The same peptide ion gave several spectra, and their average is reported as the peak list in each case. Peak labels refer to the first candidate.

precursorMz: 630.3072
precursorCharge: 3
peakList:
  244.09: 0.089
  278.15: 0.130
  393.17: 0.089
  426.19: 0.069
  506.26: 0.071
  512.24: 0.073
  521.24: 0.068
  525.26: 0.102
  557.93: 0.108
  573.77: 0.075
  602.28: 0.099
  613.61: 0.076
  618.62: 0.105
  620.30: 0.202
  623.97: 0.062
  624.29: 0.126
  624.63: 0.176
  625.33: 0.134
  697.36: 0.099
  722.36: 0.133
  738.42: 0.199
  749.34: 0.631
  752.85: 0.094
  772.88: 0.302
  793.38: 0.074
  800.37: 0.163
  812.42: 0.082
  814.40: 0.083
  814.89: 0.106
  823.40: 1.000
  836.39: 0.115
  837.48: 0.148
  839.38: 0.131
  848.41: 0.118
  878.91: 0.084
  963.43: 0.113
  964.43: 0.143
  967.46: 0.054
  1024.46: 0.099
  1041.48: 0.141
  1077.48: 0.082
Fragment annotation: {"823.40": "y14++", "749.34": "y6", "772.88": "y13++", "620.30": "y5", "624.63": "precursor-NH3+++", "1041.48": "b9", "722.36": "y12++", "278.15": "y2", "624.29": "precursor-H2O+++", "848.41": "y7", "963.43": "y8", "814.89": "y14-NH3++", "602.28": "b5", "1024.46": "b9-NH3", "244.09": "b2", "393.17": "y3", "878.91": "y15-NH3++", "814.40": "y14-H2O++", "1077.48": "y9", "812.42": "b7", "512.24": "b9-H2O++", "506.26": "y4", "521.24": "b9++"}
Candidate sequences:
1) DQTTRPINDVENLDMK	0.99
PTMs: none; Chemical formula: C77H129N23O30S; Calculated mass: 1887.8996 Da; Order not fixed by the main ion series: D1-Q2, P6-I7, M15-K16

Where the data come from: In terms of species, the sample is from Zea mays. Spectra were acquired by CID fragmentation.